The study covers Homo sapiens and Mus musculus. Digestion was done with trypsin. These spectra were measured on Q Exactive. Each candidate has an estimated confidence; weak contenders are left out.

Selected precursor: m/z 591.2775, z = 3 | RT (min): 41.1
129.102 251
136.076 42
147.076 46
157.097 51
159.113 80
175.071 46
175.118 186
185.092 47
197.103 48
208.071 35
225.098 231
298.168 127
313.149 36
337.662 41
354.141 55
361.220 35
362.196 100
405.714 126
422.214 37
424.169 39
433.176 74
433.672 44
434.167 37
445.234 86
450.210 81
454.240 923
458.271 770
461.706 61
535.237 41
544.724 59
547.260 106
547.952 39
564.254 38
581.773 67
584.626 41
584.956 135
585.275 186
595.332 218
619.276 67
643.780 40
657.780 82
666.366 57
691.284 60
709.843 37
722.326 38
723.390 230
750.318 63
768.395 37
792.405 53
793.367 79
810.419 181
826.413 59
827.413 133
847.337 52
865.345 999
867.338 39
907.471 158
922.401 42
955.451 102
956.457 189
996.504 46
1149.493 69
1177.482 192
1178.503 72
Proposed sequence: SSGRSGSMDPSGAHPSVR (confidence 99%)
Modified residues: none; Theoretical neutral mass: 1770.8067 Da; Intensity explained: 71%; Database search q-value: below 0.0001
Peak identities:
mz,ion
147.076,a2
157.097,internal PS-CO
175.071,b2
175.118,y1
185.092,internal PS
298.168,y5^2
313.149,internal PSGA
361.220,y3
362.196,y7^2
405.714,y8^2
424.169,b9-H2O^2
433.176,b9^2
445.234,y9-H2O^2
450.210,internal PSGAH
454.240,y9^2
458.271,y4
544.724,b12-H2O^2
547.260,internal PSGAHP
585.275,p-H2O^3
595.332,y5
619.276,b7
657.780,b14^2
666.366,y6
722.326,a8
723.390,y7
750.318,b8
792.405,y8-H2O
810.419,y8
847.337,b9-H2O
865.345,b9
907.471,y9
1149.493,a13
1177.482,b13